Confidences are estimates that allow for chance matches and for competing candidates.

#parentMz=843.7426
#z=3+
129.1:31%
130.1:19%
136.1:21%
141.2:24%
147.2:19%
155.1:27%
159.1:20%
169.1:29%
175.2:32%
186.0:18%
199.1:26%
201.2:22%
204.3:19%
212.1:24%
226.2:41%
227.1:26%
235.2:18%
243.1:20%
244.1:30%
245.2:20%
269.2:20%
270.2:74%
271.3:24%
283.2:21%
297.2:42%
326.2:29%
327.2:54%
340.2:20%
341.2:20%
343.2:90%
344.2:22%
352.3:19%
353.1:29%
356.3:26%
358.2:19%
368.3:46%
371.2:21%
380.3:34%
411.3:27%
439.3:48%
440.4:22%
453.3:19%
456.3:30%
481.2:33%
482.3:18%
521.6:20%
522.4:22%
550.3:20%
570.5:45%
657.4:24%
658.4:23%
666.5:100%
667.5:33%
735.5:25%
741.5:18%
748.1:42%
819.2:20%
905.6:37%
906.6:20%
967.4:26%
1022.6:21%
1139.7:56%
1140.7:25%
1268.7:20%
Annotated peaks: b2 129.1, y1 175.2, b3 226.2, b4 283.2, y3 343.2, y7-H3PO4++ 368.3, y4-NH3 439.3, y9-H3PO4++ 453.3, y4 456.3, b6-H2O 481.2, y6 666.5, y6 isotope 667.5, y7-H3PO4 735.5, y14-H3PO4++ or y13++ 748.1, y16-H3PO4++ 819.2, y9-H3PO4 905.6, y9-H3PO4 isotope 906.6, y19++ or y20-H3PO4++ 967.4, y11-H3PO4 1139.7, y12-H3PO4 1268.7
Potential peptides:
  AGPGDTPAGAAAPEEPHGLS[Phospho]PLLPAR | very high, 99%
Chemical formula: C107H170N31O38P | Calculated monoisotopic mass: 2528.2061 Da | Intensity explained: 41% | Backbone bonds with an ion: 7 of 25 | Protein: Potassium channel subfamily T member 1 (Kcnt1, Q6ZPR4) | Organism: Mus musculus | Neutral mass: 2528.206 Da | Residues whose order the peaks leave open: A1-G2, D5-S20, P21-L22, P24-A25

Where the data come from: The biological source of the sample is Mus musculus. Acquired on Orbitrap Fusion Lumos. MS2 resolution: low (0.5 m/z tolerance).